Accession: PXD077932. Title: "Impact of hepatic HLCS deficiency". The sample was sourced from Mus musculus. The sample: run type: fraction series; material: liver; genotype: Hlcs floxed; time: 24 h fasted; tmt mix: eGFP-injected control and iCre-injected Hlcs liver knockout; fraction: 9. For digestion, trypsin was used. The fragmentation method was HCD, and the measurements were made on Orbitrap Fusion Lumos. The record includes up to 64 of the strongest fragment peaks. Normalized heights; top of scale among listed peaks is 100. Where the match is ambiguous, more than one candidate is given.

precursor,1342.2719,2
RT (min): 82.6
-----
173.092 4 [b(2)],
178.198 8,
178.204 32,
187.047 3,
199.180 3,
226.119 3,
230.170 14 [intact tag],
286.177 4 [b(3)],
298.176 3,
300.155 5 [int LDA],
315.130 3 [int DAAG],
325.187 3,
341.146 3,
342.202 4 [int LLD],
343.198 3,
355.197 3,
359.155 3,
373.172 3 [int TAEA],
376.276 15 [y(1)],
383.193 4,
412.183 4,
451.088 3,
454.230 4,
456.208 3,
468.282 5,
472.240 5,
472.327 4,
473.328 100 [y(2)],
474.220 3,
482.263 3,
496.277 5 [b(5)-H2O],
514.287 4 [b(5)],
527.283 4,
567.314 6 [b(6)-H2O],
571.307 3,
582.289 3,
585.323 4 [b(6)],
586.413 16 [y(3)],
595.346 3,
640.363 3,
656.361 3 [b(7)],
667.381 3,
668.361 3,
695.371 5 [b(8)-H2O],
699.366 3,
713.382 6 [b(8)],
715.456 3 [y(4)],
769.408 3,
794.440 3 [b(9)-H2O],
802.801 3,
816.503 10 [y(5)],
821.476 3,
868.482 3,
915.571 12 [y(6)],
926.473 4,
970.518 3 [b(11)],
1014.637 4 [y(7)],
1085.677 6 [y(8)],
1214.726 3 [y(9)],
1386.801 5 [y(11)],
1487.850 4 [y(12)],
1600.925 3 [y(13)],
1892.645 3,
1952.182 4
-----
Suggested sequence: TALLDAAGVASLLTTAEAVVTEIPK(+229.16) (0.99)
Modifications: a TMT 6/10/11-plex tag on K25
Order not shown by the fragments: T1-A2, L4-D5, V9-S11, T15-A16